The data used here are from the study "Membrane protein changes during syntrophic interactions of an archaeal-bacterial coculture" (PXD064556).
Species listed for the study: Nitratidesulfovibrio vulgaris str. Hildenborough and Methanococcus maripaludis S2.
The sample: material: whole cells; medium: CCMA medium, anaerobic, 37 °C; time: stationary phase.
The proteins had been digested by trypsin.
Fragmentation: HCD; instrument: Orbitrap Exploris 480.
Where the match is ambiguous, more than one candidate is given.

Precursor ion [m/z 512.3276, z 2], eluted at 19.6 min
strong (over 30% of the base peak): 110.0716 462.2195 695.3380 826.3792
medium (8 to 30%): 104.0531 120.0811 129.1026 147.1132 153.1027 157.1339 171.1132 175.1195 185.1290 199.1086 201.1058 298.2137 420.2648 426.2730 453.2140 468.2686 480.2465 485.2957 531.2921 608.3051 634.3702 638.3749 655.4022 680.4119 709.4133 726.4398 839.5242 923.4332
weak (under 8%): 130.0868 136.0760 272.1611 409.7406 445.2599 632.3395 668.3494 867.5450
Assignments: 175.1195 = y1, 485.2957 = y4, 655.4022 = y6, 726.4398 = y7, 839.5242 = y8, 420.2648 = y8^2+, 185.1290 = b2, 298.2137 = b3, 426.2730 = b5, 468.2686 = y4-NH3, 638.3749 = y6-NH3, 709.4133 = y7-NH3, 157.1339 = a2
Top candidate: ALLAGIPGRR (0.99)
Molecular formula: C45H82N16O11; Explained intensity: 27%